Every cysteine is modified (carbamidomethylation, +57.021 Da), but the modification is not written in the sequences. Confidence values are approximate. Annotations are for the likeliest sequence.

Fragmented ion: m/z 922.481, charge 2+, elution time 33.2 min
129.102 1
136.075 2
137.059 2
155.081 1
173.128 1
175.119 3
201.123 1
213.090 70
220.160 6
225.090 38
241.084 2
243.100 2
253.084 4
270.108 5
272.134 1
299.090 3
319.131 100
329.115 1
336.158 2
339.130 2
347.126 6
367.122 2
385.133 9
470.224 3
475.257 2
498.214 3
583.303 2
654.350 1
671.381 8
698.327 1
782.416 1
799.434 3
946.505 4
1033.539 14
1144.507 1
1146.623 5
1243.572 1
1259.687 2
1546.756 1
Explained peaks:
1033.539 y9
671.381 y6
1146.623 y10
946.505 y8
799.434 y7
470.224 b5
175.119 y1
475.257 y4
1259.687 y11
654.350 y6-NH3
1546.756 y14
201.123 b2
173.128 a2
698.327 b7
272.134 y2-NH3
782.416 y7-NH3
Proposed sequence: LSPGDDLISFQPVSVNR
Probability correct: 99%
Monoisotopic mass: 1842.9476 Da; Intensity explained: 16%; Bonds covered: 11 of 16; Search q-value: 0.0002; Species: Saccharomyces cerevisiae; Neutral mass: 1842.947 Da; Residues whose order the peaks leave open: L1-S2, G4-D5, P12-V13, S14-N16

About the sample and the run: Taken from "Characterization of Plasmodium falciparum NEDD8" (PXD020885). The sample was prepared from Saccharomyces cerevisiae. The digesting enzyme was trypsin. Fragmentation was carried out by HCD, with Q Exactive HF as the instrument.